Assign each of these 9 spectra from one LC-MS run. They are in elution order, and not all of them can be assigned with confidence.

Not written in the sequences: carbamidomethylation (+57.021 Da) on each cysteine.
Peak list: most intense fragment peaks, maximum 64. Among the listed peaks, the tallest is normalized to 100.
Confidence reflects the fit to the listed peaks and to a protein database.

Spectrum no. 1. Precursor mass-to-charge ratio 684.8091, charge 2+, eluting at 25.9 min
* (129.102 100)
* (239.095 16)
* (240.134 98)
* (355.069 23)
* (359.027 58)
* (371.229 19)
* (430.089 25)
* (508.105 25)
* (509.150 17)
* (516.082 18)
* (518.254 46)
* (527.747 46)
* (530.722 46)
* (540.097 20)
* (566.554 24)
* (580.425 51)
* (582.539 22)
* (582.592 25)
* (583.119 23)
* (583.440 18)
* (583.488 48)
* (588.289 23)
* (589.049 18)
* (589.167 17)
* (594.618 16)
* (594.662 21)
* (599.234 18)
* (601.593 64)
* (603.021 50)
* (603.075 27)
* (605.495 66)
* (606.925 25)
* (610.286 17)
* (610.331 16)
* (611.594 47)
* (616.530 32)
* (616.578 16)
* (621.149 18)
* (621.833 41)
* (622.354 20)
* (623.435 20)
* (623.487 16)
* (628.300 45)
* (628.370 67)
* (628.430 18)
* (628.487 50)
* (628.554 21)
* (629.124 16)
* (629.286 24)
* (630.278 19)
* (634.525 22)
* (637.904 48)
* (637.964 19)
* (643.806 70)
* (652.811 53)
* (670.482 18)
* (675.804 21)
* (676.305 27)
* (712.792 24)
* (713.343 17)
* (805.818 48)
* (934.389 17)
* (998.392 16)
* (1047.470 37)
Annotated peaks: nothing assigned
Rank 1: unknown

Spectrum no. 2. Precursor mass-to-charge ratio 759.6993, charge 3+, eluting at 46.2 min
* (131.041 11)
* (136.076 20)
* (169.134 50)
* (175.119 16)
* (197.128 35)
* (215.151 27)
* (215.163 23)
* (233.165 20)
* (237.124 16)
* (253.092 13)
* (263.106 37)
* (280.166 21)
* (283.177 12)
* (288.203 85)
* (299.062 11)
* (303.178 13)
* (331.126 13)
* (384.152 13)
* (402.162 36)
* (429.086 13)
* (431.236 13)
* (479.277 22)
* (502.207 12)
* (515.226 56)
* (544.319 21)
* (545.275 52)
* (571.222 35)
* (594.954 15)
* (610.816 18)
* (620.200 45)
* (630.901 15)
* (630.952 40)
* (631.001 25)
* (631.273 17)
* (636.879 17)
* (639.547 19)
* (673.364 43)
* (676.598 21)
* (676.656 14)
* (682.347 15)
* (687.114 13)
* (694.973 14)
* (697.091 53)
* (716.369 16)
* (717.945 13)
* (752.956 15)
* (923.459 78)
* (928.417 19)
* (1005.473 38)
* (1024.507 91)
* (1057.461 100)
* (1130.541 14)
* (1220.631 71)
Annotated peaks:
* 175.119 = y1 +R
* 303.178 = y2 +Q
* 431.236 = y3 +Q
* 544.319 = y4 +L
* 673.364 = y5 +Q[Deamidated]
* 923.459 = y7 +YS
* 1024.507 = y8 +T
* 1220.631 = y10 +PV
* 610.816 = y10²⁺
* 515.226 = b4
* 928.417 = b8
* 1057.461 = b9 +E
* 136.076 = imm(Y)
Rank 1: VYHDPSTQEPVTYSQ[Deamidated]LQQR
Confidence: 98%

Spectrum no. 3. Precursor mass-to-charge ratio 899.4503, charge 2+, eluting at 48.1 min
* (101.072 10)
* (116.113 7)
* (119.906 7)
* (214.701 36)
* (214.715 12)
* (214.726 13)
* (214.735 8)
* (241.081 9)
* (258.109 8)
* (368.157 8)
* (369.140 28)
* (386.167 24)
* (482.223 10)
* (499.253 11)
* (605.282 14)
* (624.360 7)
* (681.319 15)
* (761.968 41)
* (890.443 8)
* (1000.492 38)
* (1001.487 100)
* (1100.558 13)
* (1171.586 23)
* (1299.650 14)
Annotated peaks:
* 605.282 = y5
* 1001.487 = y9
* 1100.558 = y10 +V
* 1171.586 = y11 +A
* 1299.650 = y12 +Q
* 258.109 = b2 +QE
* 386.167 = b3 +Q
* 499.253 = b4 +I
* 241.081 = b2-NH3
* 368.157 = b3-H2O
* 369.140 = b3-NH3
* 482.223 = b4-NH3
* 681.319 = b6-NH3
* 101.072 = a1
* 890.443 = prec-H2O²⁺
Rank 1: QEQIQAVPIAN[Deamidated]CQAAR
Confidence: 85%

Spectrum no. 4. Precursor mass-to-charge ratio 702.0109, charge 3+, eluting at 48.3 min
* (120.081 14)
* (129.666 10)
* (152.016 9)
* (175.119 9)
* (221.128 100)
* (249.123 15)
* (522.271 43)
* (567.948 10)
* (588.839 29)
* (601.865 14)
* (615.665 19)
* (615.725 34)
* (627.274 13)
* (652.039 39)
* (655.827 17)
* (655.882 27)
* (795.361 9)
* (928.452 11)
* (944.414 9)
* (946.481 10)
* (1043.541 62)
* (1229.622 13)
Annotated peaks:
* 946.481 = y9
* 1043.541 = y10 +P
* 522.271 = y10²⁺
* 1229.622 = y12 +SV
* 928.452 = y18²⁺
* 249.123 = b2 +TF
* 944.414 = b9-H2O
* 221.128 = a2
* 120.081 = imm(F)
Rank 1: TFSDSTHVSVPN[Deamidated]DIVGKGDK
Confidence: 50%

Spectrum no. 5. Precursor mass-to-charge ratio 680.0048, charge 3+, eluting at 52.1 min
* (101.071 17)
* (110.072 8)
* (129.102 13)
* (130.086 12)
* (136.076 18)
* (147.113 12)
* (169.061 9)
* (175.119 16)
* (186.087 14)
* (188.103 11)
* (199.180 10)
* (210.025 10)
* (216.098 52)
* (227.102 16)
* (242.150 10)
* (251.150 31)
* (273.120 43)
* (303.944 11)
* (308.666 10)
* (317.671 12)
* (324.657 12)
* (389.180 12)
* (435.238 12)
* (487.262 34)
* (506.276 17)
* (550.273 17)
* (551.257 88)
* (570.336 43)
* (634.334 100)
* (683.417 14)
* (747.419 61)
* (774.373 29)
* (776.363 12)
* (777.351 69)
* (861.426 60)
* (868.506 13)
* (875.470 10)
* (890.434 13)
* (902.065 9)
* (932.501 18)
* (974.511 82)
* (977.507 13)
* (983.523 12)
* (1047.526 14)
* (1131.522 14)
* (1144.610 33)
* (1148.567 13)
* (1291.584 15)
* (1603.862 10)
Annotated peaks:
* 175.119 = y1 +R
* 435.238 = y3 +M[Oxidation]L
* 506.276 = y4 +A
* 634.334 = y5 +Q
* 317.671 = y5²⁺
* 747.419 = y6 +I
* 875.470 = y7 +Q
* 932.501 = y8 +G
* 1047.526 = y9 +D
* 1148.567 = y10 +T
* 251.150 = b2 +IH
* 551.257 = b5 +N[Deamidated]AN
* 324.657 = b6²⁺ +P
* 777.351 = b7 +E
* 389.180 = b7²⁺
* 890.434 = b8 +L
* 1291.584 = b12
* 570.336 = y5-CH4SO
* 683.417 = y6-CH4SO
* 983.523 = y9-CH4SO
* 186.087 = int AN
* 227.102 = int PE
* 242.150 = int QI
* 101.071 = imm(Q)
* 110.072 = imm(H)
Rank 1: IHN[Deamidated]ANPELTDGQIQAM[Oxidation]LR
Confidence: 50%
Next best: IHNAN[Deamidated]PELTDGQIQAM[Oxidation]LR (prob. 45%)

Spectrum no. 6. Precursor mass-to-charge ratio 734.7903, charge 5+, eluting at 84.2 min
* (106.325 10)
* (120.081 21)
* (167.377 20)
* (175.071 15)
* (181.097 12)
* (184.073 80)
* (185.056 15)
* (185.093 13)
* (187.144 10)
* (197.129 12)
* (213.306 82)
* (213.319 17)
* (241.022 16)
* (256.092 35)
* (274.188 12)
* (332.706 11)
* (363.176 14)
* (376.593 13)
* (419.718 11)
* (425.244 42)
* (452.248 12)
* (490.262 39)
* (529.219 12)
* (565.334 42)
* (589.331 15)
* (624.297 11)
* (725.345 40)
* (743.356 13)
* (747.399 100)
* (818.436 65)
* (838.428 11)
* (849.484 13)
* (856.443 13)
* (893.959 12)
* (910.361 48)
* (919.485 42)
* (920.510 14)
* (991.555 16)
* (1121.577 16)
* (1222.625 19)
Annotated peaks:
* 274.188 = y2 +VR
* 490.262 = y4 +SE
* 589.331 = y5 +V
* 747.399 = y7 +GT
* 818.436 = y8 +A
* 919.485 = y9 +T
* 1121.577 = y11 +TT
* 1222.625 = y12 +T
* 743.356 = b8
* 856.443 = b9 +I
* 185.056 = b2-H2O
* 256.092 = b3-H2O
* 624.297 = b7-H2O
* 725.345 = b8-H2O
* 838.428 = b9-H2O
* 175.071 = a2
* 185.093 = int PS
* 197.129 = int PV
* 565.334 = int PVAPTV
Rank 1: DSAPTAVTIPVAPTVVNAAAPSTTTLTTTTAGTVSEVR isolated at M+1
Confidence: 85%

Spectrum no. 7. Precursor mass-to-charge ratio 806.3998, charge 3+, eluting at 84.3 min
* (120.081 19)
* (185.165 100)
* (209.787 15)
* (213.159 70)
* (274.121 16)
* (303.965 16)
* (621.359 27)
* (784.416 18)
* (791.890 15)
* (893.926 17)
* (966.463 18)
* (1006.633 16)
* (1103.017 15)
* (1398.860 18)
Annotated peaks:
* 621.359 = y5
* 784.416 = y6 +Y
* 791.890 = y13²⁺
* 966.463 = y16²⁺ +FSN[Deamidated]
* 1103.017 = y18²⁺ +LC
* 213.159 = b2 +VL
* 185.165 = a2
* 274.121 = int LC
* 120.081 = imm(F)
Rank 1: VLLCFSN[Deamidated]GNHYDIVYPITYK
Confidence: 80%
Next best: VLLCFSNGN[Deamidated]HYDIVYPITYK (prob. 5%)

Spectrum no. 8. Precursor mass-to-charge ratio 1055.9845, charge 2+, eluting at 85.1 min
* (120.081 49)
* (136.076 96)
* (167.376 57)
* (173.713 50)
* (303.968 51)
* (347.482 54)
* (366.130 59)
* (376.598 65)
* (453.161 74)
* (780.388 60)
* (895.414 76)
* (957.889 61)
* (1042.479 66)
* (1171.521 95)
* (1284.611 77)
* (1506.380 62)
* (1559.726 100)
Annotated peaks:
* 780.388 = y7
* 895.414 = y8 +N[Deamidated]
* 1042.479 = y9 +F
* 1171.521 = y10 +E
* 1284.611 = y11 +L
* 1559.726 = y13 +FQ
* 453.161 = b4
* 366.130 = int SYD
* 120.081 = imm(F)
* 136.076 = imm(Y)
Rank 1: SSYDVFQLEFN[Deamidated]DGAYNIK
Confidence: 90%

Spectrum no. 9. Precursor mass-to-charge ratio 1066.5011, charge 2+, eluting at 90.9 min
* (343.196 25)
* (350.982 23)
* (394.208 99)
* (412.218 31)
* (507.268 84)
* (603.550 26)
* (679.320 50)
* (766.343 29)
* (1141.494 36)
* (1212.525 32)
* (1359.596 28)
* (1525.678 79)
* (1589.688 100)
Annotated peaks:
* 507.268 = y5
* 679.320 = y7 +GN[Deamidated]
* 766.343 = y8 +S
* 1141.494 = y11 +DM[Oxidation]L
* 1212.525 = y12 +A
* 1359.596 = y13 +F
* 1589.688 = y15 +TE
* 343.196 = b4
* 412.218 = b5-H2O
Rank 1: AGTLSITEFADM[Oxidation]LSGN[Deamidated]AGGFR
Confidence: 90%

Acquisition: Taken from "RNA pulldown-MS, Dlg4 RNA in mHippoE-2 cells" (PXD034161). The biological material was derived from Mus musculus. The sample: strain: mHippoE-2; material: hippocampal cell line lysate; extract: RNA pulldown, streptavidin-agarose, biotin elution. enzyme=trypsin. The data come from Q Exactive HF.